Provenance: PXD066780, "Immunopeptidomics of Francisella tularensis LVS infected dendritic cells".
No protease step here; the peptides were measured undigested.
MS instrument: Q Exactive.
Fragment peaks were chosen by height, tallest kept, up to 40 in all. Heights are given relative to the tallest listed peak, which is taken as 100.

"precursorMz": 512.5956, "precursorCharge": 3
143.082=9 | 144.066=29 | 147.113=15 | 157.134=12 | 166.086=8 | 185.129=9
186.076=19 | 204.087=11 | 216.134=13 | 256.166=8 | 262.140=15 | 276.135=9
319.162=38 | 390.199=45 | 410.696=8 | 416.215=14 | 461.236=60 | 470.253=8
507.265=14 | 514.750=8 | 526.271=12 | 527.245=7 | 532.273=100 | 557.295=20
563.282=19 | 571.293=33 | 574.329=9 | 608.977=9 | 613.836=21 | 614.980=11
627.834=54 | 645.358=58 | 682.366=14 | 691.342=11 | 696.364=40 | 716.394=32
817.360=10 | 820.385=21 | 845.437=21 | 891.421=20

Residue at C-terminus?
Lysine, symbol K.

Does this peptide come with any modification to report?
Modifications to report: none.

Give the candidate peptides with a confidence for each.
SKEAFQEALAAAGDK (99%)

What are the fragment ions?
| m/z | ion |
|---|---|
| 532.273 | y6 |
| 461.236 | y5 |
| 645.358 | y7 |
| 390.199 | y4 |
| 319.162 | y3 |
| 716.394 | y8 |
| 820.385 | b7 |
| 845.437 | y9 |
| 891.421 | b8 |
| 563.282 | b5 |
| 147.113 | y1 |
| 262.140 | y2 |
| 416.215 | b4 |
| 216.134 | b2 |
| 157.134 | int(AL-CO) |
| 691.342 | b6 |
| 276.135 | int(FQ) |
| 143.082 | int(AA) |
| 185.129 | int(AL) |
| 256.166 | int(ALA) |
| 410.696 | b7++ |

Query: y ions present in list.
y1, y2, y3, y4, y5, y6, y7, y8 and y9.

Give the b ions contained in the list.
b2, b4, b5, b6, b7 and b8.

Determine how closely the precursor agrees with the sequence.
The deviation from the calculated m/z of 512.5949 is +1.5 ppm.

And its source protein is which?
Thioredoxin (Txn, P10639, Mus musculus), residues 7 to 21.